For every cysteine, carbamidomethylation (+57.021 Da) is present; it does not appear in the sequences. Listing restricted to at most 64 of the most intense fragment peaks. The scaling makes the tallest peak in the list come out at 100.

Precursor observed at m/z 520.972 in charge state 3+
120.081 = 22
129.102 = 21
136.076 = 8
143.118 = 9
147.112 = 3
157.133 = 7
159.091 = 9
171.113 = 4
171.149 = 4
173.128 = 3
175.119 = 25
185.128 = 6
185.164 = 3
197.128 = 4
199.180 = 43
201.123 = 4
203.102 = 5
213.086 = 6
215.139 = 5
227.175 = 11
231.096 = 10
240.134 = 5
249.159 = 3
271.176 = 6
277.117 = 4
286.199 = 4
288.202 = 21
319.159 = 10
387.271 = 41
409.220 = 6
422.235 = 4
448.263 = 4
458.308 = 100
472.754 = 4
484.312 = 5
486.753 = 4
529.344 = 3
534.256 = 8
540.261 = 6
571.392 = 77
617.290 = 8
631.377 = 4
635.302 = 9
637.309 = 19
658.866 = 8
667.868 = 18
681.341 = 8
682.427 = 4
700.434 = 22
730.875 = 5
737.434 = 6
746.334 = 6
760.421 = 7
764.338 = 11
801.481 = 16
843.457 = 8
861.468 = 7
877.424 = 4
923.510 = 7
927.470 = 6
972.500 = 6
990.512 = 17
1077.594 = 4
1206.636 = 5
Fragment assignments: [(175.119, "y(1) +R"), (288.202, "y(2) +I"), (387.271, "y(3) +V"), (458.308, "y(4) +A"), (571.392, "y(5) +L"), (286.199, "y(5)++"), (700.434, "y(6) +E"), (801.481, "y(7) +T"), (1077.594, "y(9) +FE"), (1206.636, "y(10) +E"), (667.868, "y(11)++ +K"), (227.175, "b(2) +LI"), (484.312, "b(4) +KE"), (631.377, "b(5) +F"), (760.421, "b(6) +E"), (861.468, "b(7) +T"), (990.512, "b(8) +E"), (271.176, "y(2)-NH3"), (682.427, "y(6)-H2O"), (658.866, "y(11)-H2O++"), (843.457, "b(7)-H2O"), (422.235, "b(7)-H2O++"), (972.500, "b(8)-H2O"), (486.753, "b(8)-H2O++"), (199.180, "a(2)"), (143.118, "int AV-CO"), (157.133, "int LA-CO"), (171.113, "int AV"), (185.128, "int LA"), (203.102, "int ET-CO"), (213.086, "int ET-H2O"), (231.096, "int ET"), (277.117, "int EF"), (534.256, "int KEFE"), (120.081, "Imm-F")]
Best hit: LIKEFETELAVIR
Confidence in the match: 0.99
Modifications: none | Formula: C72H121N17O21 | Cleavages seen: 11 of 12 | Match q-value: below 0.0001 | Precursor neutral mass: 1559.894 Da | Order not shown by the fragments: none

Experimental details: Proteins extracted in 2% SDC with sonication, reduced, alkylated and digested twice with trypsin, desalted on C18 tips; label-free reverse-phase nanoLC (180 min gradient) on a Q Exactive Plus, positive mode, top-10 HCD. Sample details: organism: Synechococcus; treatment: cyanophage infection. Digested with trypsin. Fragmentation was carried out by HCD.